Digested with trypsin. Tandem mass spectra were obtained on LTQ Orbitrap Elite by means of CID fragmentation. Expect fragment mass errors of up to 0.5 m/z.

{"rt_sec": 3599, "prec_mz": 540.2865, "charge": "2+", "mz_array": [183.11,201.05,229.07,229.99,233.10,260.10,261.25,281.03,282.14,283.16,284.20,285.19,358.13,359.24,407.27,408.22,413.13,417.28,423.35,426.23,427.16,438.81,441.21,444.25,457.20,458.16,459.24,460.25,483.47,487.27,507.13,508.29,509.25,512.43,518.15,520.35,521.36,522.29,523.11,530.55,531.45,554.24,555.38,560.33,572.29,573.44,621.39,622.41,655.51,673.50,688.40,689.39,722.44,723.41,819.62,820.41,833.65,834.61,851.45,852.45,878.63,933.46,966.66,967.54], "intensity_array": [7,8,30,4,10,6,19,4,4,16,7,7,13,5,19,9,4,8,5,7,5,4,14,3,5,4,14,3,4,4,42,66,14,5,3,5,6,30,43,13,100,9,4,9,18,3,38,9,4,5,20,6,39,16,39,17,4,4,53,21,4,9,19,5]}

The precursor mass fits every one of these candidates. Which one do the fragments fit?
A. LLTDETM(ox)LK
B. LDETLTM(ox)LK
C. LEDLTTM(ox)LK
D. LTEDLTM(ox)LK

B.

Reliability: 0.99
Ions assigned: 260.10: y2+ | 407.27: y3+ | 508.29: y4+ | 621.39: y5+ | 722.44: y6+ | 851.45: y7+ | 426.23: y7++ | 966.66: y8+ | 229.07: b2+ | 358.13: b3+ | 459.24: b4+ | 572.29: b5+ | 673.50: b6+ | 820.41: b7+ | 933.46: b8+ | 441.21: b4-H2O+ | 554.24: b5-H2O+ | 531.45: prec-H2O++ | 460.25: b4+ isotope | 509.25: y4+ isotope | 555.38: b5-H2O+ isotope | 573.44: b5+ isotope | 622.41: y5+ isotope | 723.41: y6+ isotope | 852.45: y7+ isotope | 967.54: y8+ isotope